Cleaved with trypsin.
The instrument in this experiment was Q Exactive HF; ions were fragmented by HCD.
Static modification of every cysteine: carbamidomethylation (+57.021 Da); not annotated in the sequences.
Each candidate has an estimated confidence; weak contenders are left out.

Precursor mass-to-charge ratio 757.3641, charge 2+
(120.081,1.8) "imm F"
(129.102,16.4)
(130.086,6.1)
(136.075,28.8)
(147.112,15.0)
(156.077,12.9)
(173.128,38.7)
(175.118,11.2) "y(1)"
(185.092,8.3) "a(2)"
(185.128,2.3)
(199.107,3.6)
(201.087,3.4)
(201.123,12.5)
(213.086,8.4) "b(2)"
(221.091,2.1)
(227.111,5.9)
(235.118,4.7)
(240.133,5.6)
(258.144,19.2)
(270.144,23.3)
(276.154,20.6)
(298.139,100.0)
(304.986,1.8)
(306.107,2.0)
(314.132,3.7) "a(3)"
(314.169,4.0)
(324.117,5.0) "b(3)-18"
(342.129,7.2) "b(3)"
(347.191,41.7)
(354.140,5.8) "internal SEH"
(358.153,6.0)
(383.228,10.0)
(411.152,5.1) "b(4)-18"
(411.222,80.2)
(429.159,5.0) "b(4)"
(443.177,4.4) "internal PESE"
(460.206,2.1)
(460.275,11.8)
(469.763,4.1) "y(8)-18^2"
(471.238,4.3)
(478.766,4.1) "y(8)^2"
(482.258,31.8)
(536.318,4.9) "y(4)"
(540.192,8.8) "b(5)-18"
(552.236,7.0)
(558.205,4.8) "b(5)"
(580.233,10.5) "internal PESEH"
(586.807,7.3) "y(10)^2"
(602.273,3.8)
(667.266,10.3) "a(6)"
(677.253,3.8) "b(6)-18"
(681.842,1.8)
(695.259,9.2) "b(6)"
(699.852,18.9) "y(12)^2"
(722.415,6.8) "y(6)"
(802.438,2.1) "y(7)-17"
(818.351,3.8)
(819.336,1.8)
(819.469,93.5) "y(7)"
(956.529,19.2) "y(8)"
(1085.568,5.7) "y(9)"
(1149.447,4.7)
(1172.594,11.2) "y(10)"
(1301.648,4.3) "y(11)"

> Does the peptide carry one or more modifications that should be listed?
The answer is no.

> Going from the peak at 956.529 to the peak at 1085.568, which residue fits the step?
Spacing 129.039 -> glutamate (E), residue mass 129.043.

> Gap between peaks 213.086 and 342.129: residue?
The spacing of 129.043 matches glutamate (E), whose residue mass is 129.043.

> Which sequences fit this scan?
DPESEHPSVTLFR (99%)